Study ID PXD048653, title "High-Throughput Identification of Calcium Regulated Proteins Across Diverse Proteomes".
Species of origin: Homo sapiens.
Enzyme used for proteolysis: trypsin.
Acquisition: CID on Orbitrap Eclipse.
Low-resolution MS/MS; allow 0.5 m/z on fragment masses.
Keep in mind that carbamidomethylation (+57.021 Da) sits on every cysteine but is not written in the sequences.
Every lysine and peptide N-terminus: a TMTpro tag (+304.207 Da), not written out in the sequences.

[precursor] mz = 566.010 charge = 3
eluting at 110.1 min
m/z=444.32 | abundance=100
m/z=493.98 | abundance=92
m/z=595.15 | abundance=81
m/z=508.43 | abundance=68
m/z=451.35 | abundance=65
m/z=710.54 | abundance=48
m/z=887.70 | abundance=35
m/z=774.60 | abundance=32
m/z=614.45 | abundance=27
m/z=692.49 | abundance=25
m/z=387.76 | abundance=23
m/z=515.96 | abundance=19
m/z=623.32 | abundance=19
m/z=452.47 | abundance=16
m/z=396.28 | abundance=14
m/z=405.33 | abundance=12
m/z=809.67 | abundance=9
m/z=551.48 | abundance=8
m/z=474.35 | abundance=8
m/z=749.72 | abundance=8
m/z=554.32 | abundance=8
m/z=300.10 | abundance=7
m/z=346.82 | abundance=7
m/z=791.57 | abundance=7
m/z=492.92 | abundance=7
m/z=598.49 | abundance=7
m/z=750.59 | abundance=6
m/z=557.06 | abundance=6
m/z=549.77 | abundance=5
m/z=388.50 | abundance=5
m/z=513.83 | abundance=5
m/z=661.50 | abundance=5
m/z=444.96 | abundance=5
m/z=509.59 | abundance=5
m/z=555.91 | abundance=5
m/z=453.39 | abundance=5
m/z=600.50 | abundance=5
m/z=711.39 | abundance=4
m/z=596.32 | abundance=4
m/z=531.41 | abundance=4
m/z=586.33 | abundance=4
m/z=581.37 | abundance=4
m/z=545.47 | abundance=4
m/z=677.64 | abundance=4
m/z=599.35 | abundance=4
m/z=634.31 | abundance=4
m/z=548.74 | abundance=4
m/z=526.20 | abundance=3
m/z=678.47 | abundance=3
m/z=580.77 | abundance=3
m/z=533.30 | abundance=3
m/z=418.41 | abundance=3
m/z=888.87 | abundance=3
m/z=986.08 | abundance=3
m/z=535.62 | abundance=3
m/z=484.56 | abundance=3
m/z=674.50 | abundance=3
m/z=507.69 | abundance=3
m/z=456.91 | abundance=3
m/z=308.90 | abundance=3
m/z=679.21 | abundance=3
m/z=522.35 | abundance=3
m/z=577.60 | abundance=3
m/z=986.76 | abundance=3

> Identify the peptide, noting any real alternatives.
IQDLLVDSGK
Conf.: 0.99

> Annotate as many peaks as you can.
387.76 [b4++], 396.28 [y5-H2O++], 405.33 [y5++], 418.41 [b1+], 444.32 [b5++], 451.35 [y1+], 452.47 [y1+ 13C], 493.98 [b6++], 508.43 [y2+], 509.59 [y2+ 13C], 551.48 [b7++], 595.15 [b8++], 614.45 [b9-H2O++], 623.32 [b9++], 661.50 [b3+], 692.49 [y4-H2O+], 710.54 [y4+], 711.39 [y4+ 13C], 774.60 [b4+], 809.67 [y5+], 887.70 [b5+], 888.87 [b5+ 13C], 986.76 [b6+]

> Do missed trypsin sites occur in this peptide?
None present.

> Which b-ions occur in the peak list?
b1, b3, b4, b5, b6, b7, b8 and b9.

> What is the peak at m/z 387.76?
The ion observed at m/z 387.76 is b4++. It represents the first 4 residues (IQDL), charge 2+.